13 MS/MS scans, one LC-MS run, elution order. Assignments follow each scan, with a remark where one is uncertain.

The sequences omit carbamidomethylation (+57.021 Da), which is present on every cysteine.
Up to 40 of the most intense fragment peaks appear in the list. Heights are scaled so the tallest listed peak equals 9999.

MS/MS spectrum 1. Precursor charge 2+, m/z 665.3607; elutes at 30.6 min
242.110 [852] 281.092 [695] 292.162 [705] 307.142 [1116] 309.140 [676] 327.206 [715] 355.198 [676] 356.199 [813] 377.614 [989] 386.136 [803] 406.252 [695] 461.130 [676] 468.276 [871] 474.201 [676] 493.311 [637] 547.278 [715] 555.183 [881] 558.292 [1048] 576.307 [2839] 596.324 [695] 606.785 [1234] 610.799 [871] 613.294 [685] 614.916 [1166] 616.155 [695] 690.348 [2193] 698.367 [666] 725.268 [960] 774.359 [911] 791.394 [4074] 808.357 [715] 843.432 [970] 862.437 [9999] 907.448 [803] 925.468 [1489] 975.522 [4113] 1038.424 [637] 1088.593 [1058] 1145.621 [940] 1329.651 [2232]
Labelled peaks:
mz,ion
576.307,y5
690.348,y6
791.394,y7
862.437,y8
975.522,y9
1088.593,y10
1145.621,y11
242.110,b3
355.198,b4
468.276,b5
558.292,y5-H2O
774.359,y7-NH3
ID: SPGLIATNSNTVR
Reliability: 0.99
PTMs: none; Elemental formula: C55H96N18O20; Error: +1.5 ppm; Backbone bonds with an ion: 7 of 12

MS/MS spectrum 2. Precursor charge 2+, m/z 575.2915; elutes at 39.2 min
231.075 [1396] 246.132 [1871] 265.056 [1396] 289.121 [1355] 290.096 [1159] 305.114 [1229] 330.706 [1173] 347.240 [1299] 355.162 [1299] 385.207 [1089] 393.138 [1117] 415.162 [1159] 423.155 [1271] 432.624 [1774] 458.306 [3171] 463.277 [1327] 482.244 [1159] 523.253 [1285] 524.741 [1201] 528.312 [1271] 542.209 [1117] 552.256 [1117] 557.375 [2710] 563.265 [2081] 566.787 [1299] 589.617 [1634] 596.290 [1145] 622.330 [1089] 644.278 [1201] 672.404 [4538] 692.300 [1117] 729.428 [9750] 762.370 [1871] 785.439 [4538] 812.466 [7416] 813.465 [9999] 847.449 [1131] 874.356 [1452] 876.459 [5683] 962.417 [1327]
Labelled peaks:
mz,ion
458.306,y4
557.375,y5
672.404,y6
729.428,y7
876.459,y8
812.466,y8-CH4SO
385.207,int(GDVI)
ID: CIM[+15.9949]GDVIAVR
Reliability: 0.99
PTMs: oxidation on M3; Elemental formula: C47H84N14O15S2; Error: +0.2 ppm; Backbone bonds with an ion: 5 of 9; From protein: Cellular retinoic acid-binding protein 1 (fabp4a, A0A8C9X1J0)

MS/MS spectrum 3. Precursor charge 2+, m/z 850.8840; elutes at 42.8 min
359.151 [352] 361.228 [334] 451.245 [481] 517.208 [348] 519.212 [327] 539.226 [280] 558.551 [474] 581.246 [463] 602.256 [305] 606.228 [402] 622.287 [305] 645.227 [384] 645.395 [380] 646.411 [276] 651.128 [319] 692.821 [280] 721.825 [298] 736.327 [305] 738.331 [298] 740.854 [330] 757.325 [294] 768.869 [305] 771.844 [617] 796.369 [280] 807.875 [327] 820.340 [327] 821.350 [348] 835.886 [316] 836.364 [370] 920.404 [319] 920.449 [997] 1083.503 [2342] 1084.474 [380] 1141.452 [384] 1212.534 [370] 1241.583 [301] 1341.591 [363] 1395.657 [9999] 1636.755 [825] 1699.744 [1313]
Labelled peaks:
mz,ion
645.395,y6
920.449,y8
1083.503,y9
1241.583,y11
1395.657,y13
771.844,y14^2
517.208,b6
ID: TGM[+15.9949]PGGTYCDIISGQK
Reliability: 0.90
PTMs: oxidation on M3; Elemental formula: C70H113N19O26S2; Error: -0.7 ppm; Backbone bonds with an ion: 7 of 15; From protein: Alpha-amylase (amy2a, A0A8C9YQW6)

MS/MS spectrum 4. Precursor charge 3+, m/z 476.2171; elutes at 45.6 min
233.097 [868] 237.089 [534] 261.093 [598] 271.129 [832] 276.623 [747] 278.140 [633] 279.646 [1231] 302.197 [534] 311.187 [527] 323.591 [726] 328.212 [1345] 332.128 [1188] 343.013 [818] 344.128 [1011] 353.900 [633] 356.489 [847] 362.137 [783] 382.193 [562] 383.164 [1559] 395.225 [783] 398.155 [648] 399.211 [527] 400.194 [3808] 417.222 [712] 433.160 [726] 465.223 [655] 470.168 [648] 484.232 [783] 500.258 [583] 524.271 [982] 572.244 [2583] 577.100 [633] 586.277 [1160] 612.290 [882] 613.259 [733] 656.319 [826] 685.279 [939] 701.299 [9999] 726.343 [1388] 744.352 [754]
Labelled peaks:
mz,ion
395.225,y3
524.271,y4
726.343,y6
400.194,b3
586.277,b4
701.299,b5
383.164,b3-NH3
332.128,int(AME)
344.128,int(MET-H2O)
362.137,int(MET)
ID: RQDWDAMETFK
Reliability: 0.95
PTMs: none; Elemental formula: C62H91N17O20S; Error: -3.7 ppm; Backbone bonds with an ion: 5 of 10

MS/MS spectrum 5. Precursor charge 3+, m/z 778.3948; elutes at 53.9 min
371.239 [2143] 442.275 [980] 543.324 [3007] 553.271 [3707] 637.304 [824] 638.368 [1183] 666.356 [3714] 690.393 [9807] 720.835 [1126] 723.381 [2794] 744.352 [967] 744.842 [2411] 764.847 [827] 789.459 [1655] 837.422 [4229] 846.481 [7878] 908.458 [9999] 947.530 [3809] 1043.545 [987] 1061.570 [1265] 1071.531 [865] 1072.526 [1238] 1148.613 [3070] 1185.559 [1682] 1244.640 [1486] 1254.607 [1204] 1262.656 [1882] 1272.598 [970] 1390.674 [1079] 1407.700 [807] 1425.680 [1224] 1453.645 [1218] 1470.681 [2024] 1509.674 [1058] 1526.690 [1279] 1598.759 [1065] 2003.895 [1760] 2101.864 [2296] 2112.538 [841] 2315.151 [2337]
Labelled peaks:
mz,ion
371.239,y3
442.275,y4
543.324,y5
690.393,y6
789.459,y7
846.481,y8
947.530,y9
1061.570,y10
1148.613,y11
1262.656,y12
553.271,b5
666.356,b6
723.381,b7
837.422,b8
908.458,b9
1071.531,b10
1185.559,b11
1272.598,b12
744.352,b14^2
1244.640,y12-H2O
1407.700,y13-H2O
1470.681,b14-NH3
1526.690,b15-H2O
ID: HVTTNIGNAYNSNTGVFTAPVR
Reliability: 0.99
PTMs: none; Elemental formula: C101H157N31O33; Error: +2.8 ppm; Backbone bonds with an ion: 15 of 21

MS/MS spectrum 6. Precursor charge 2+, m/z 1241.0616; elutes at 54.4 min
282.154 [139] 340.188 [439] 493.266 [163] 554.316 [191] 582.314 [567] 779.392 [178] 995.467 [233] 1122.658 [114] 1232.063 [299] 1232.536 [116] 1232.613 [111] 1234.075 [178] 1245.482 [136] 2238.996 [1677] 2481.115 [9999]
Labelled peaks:
mz,ion
493.266,y5
779.392,y9
995.467,y11
2238.996,y22
340.188,b3
582.314,b5
1232.063,p-H2O^2
2481.115,p
ID: LEPLEPETSMETESESGAASASTK
Reliability: 0.90
PTMs: none; Elemental formula: C101H165N25O45S; Error: -1.0 ppm; Backbone bonds with an ion: 6 of 23; From protein: Ubiquitin carboxyl-terminal hydrolase (usp14, A0A8D0D603)

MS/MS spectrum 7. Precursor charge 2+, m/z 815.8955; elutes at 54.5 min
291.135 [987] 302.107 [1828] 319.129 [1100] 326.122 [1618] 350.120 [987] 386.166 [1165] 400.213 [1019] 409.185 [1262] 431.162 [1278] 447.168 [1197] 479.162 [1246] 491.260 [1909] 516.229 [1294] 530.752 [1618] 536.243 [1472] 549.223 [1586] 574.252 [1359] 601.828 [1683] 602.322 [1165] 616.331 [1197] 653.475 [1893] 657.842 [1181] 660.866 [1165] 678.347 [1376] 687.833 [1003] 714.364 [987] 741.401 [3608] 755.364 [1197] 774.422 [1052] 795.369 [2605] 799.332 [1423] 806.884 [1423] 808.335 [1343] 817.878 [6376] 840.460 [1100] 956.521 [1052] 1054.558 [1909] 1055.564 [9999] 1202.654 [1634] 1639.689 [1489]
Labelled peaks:
mz,ion
491.260,y4
741.401,y6
840.460,y7
1054.558,y9
806.884,p-H2O^2
ID: DDAQFVDVLHTNTR
Reliability: 0.90
PTMs: none; Elemental formula: C69H107N21O25; Error: +1.1 ppm; Backbone bonds with an ion: 4 of 13; From protein: Lipoprotein lipase (lpla, A0A8C9XM54)

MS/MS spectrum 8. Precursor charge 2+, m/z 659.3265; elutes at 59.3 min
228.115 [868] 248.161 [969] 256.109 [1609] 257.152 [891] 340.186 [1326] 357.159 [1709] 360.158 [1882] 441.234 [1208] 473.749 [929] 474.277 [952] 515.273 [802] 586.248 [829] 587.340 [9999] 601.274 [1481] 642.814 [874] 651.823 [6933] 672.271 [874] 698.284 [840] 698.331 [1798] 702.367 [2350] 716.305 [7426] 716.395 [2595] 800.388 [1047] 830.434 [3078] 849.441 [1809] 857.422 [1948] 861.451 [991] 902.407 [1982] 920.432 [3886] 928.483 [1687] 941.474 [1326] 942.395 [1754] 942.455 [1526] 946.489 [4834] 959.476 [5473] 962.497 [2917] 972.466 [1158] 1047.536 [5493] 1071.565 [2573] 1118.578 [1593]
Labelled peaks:
mz,ion
587.340,y5
716.395,y6
830.434,y7
959.476,y8
941.474,y8-H2O
942.455,y8-NH3
ID: MNIENEIEAVR
Reliability: 0.90
PTMs: none; Elemental formula: C54H92N16O20S; Error: -0.8 ppm; Backbone bonds with an ion: 4 of 10; From protein: Keratin 18b (LOC116067747, A0A8C9WYQ6)

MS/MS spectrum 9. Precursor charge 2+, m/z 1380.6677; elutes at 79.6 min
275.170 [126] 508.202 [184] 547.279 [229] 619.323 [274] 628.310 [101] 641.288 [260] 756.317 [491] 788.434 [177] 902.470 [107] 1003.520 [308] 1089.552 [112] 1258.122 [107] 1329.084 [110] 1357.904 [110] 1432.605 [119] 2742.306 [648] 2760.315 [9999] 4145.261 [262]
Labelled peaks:
mz,ion
275.170,y2
547.279,y5
788.434,y8
902.470,y9
641.288,b5
756.317,b6
2760.315,p
ID: FTYTQDPNYGPFLQSVNGLAGSQQK
Reliability: 0.90
PTMs: none; Elemental formula: C124H182N32O40; Error: +0.6 ppm; Backbone bonds with an ion: 6 of 24; From protein: Transcobalamin-like C-terminal domain-containing protein (A0A8D0CWG1)

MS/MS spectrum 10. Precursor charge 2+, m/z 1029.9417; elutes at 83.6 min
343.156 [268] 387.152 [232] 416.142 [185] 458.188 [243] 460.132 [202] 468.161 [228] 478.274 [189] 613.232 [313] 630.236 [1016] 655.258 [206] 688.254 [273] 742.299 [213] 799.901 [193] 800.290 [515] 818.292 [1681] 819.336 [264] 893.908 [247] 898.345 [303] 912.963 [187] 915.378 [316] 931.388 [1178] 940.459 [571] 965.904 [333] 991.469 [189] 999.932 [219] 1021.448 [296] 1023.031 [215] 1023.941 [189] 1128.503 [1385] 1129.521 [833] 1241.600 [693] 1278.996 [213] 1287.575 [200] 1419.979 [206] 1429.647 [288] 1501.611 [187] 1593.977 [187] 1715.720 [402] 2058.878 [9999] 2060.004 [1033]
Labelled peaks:
mz,ion
478.274,y4
940.459,y8
1128.503,y10
1241.600,y11
1429.647,y13
965.904,y18^2
343.156,b4
458.188,b5
630.236,b7
818.292,b9
931.388,b10
800.290,b9-H2O
1021.448,p-NH3^2
2058.878,p
387.152,int(GDVD)
ID: AGDVDGDGMIGMDEFATMVK
Reliability: 0.90
PTMs: none; Elemental formula: C85H135N21O32S3; Error: -2.7 ppm; Backbone bonds with an ion: 8 of 19; From protein: Parvalbumin (LOC116044318, A0A8C9YPR2)

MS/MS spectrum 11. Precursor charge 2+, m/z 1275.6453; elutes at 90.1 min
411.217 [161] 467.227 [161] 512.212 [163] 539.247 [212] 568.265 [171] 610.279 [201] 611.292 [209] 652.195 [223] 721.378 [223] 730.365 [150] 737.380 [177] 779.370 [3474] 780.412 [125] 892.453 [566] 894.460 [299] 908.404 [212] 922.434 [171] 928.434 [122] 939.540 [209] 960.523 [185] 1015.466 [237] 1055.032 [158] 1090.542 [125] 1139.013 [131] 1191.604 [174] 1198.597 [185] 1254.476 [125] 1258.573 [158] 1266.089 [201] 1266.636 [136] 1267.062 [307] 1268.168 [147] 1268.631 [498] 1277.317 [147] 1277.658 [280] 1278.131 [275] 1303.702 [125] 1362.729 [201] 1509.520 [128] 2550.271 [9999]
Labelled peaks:
mz,ion
467.227,y3
568.265,y4
779.370,y6
892.453,y7
1055.032,y19^2
539.247,b6-NH3
610.279,b7-NH3
1266.636,p-H2O^2
2550.271,p
ID: EVNVGGATNTFVLENLLPNTEYR
Reliability: 0.60
Other possibilities: anything else, 0.40

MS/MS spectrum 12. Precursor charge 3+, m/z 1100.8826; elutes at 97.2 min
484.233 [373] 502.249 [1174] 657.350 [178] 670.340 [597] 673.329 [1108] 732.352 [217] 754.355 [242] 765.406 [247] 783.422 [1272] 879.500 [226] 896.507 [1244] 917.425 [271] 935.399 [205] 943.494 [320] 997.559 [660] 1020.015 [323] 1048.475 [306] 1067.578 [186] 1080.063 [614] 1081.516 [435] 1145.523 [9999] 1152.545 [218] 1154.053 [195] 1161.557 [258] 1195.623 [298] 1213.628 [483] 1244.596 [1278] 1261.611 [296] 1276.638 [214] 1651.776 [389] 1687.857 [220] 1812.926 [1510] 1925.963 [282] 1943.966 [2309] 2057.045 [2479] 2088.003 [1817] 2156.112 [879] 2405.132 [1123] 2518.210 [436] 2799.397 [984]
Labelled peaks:
mz,ion
673.329,y6
1048.475,y9
1145.523,y10
1244.596,y11
1651.776,y14
2088.003,y18
1152.545,y20^2
2405.132,y21
2518.210,y22
2799.397,y25
502.249,b5
670.340,b7
783.422,b8
896.507,b9
997.559,b10
1213.628,b12
1812.926,b17
1943.966,b18
2057.045,b19
2156.112,b20
765.406,b8-H2O
1195.623,b12-H2O
1925.963,b18-H2O
ID: SITEAPALLTSEPEPIYMLVPLDM[+15.9949]PDANTR
Reliability: 0.90
PTMs: oxidation on M24; Elemental formula: C145H234N34O49S2; Error: -1.4 ppm; Backbone bonds with an ion: 13 of 29; From protein: Complement component C9 (c9, A0A8C9X220)

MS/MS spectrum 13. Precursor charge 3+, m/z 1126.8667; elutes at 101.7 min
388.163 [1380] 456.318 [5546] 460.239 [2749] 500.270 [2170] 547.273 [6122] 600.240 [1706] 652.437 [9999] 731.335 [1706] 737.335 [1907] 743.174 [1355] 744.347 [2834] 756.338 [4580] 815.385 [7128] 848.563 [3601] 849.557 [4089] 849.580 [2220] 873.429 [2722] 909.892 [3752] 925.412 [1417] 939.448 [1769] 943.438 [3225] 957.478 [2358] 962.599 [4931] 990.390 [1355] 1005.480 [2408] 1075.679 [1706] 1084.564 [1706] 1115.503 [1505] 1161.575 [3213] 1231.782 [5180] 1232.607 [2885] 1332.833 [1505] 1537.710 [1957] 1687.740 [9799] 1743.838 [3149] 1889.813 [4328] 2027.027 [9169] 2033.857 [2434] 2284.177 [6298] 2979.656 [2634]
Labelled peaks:
mz,ion
460.239,y4
547.273,y5
1005.480,y9
1161.575,y11
1232.607,y12
1687.740,b16
1889.813,b18
2033.857,b20
873.429,y18-NH3^2
ID: CQGPNTFDSPNVVAEAMAGSLAGVMDVLSPESK
Reliability: 0.90
PTMs: only the fixed ones; Elemental formula: C142H228N38O51S3; Error: +6.1 ppm; Backbone bonds with an ion: 8 of 32; From protein: C3/C5 convertase (si:ch1073-280e3.1, A0A8C9ZQZ6)

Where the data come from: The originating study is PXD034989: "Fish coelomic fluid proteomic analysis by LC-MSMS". The protein sample was treated with trypsin for digestion. Acquisition instrument: timsTOF Pro.